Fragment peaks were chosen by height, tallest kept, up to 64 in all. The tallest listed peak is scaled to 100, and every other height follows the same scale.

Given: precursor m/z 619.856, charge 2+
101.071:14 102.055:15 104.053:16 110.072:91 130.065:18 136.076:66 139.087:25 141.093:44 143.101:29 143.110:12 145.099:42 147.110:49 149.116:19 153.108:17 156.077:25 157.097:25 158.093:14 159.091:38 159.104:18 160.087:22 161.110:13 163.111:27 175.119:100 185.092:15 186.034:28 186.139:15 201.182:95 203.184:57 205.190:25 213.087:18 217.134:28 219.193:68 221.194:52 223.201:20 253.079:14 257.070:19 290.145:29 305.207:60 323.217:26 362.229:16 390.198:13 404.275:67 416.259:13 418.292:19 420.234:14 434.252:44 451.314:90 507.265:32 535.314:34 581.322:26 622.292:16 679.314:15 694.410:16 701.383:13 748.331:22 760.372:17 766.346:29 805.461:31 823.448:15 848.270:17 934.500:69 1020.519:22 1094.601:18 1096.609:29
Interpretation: (itraq8)-EFIEQIR (confidence 98%)
PTMs: an iTRAQ 8-plex tag on the N-terminus | Elemental formula: C49[13C]7H91N14[15N]O16 | Calculated monoisotopic mass: 1237.6973 Da | Share of listed intensity explained: 18% | Backbone bonds with an ion: 5 of 6 | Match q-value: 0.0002 | Source protein: 6-phosphogluconate dehydrogenase, decarboxylating (C7M84_002841, A0A423TPQ2) | Position in protein: 334-340 | Taxon: Penaeus vannamei
Ions assigned:
101.071 14 immonium Q
102.055 15 immonium E
104.053 16 none
110.072 91 none
130.065 18 none
136.076 66 none
139.087 25 none
141.093 44 none
143.101 29 none
143.110 12 none
145.099 42 none
147.110 49 none
149.116 19 none
153.108 17 none
156.077 25 none
157.097 25 none
158.093 14 y1-NH3
159.091 38 none
159.104 18 none
160.087 22 none
161.110 13 none
163.111 27 none
175.119 100 y1
185.092 15 none
186.034 28 none
186.139 15 none
201.182 95 none
203.184 57 none
205.190 25 none
213.087 18 none
217.134 28 none
219.193 68 none
221.194 52 none
223.201 20 none
253.079 14 none
257.070 19 none
290.145 29 none
305.207 60 none
323.217 26 none
362.229 16 none
390.198 13 none
404.275 67 none
416.259 13 y3
418.292 19 none
420.234 14 none
434.252 44 b1
451.314 90 none
507.265 32 none
535.314 34 none
581.322 26 b2
622.292 16 none
679.314 15 none
694.410 16 b3
701.383 13 none
748.331 22 none
760.372 17 none
766.346 29 none
805.461 31 y6
823.448 15 b4
848.270 17 none
934.500 69 b5-NH3
1020.519 22 none
1094.601 18 none
1096.609 29 none

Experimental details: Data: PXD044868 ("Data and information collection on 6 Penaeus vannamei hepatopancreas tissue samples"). Source species: Penaeus vannamei. Sample details: material: hepatopancreas; treatment: white spot syndrome virus infection; time: 12 h post infection. Proteolysis: trypsin. Instrument used: Q Exactive HF.